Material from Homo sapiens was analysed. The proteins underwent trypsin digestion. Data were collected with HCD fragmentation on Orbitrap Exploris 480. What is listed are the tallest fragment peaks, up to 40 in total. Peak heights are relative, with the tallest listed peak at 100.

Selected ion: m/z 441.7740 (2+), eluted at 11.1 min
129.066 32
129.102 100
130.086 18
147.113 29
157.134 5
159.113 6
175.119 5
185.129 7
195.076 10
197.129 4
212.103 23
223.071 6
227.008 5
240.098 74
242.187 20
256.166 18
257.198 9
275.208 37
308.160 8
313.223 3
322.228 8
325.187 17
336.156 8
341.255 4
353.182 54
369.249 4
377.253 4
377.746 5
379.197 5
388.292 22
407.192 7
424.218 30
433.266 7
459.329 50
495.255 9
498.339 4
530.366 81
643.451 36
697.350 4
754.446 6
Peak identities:
147.113  y1
275.208  y2
388.292  y3
459.329  y4
530.366  y5
643.451  y6
322.228  y6 2+
240.098  b2
353.182  b3
424.218  b4
495.255  b5
129.102  y1-H2O
130.086  y1-NH3
257.198  y2-H2O
377.746  y7-NH3 2+
223.071  b2-NH3
336.156  b3-NH3
407.192  b4-NH3
212.103  a2
325.187  a3
157.134  int. LA-CO
185.129  int. LA
242.187  int. LK
256.166  int. LAA
313.223  int. ALK
369.249  int. LAAL
Best hit: [Glu->pyro-Glu]-EQLAALKK (confidence 75%)
Observed mass: 881.533 Da